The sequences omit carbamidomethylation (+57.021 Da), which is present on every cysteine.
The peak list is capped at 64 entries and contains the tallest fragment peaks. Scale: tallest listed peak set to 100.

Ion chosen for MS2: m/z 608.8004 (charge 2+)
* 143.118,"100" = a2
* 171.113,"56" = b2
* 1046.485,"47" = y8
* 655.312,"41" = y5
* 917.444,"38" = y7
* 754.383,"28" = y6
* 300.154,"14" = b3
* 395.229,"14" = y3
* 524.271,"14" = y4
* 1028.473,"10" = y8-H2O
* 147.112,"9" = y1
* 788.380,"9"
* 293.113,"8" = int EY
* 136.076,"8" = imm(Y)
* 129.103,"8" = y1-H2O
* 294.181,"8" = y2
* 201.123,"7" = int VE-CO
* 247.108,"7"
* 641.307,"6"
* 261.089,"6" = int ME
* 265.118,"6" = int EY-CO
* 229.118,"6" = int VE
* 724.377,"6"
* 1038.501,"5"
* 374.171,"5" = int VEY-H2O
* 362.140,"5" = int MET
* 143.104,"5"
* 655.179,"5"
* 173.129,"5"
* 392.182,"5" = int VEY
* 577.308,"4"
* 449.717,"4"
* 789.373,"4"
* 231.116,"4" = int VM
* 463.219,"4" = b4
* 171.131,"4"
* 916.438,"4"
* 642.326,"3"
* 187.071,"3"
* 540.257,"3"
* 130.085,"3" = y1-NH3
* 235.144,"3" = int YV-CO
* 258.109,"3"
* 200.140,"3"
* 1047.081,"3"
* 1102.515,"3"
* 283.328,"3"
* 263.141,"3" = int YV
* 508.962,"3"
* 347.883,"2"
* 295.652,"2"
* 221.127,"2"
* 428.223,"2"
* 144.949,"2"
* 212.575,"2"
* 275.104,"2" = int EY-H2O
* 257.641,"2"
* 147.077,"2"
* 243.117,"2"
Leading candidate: AVEYVMETFK
Confidence: very high
Other candidates: none
Elemental formula: C56H85N11O17S; Calculated monoisotopic mass: 1215.5846 Da; Bonds covered: 8 of 9

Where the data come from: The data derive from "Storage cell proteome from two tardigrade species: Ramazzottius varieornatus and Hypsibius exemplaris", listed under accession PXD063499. The study covers Ramazzottius varieornatus and Hypsibius exemplaris. Conditions of this sample: material: storage cells; treatment: starved 48 h. enzyme=trypsin. Data were collected with HCD fragmentation on Orbitrap Exploris 480.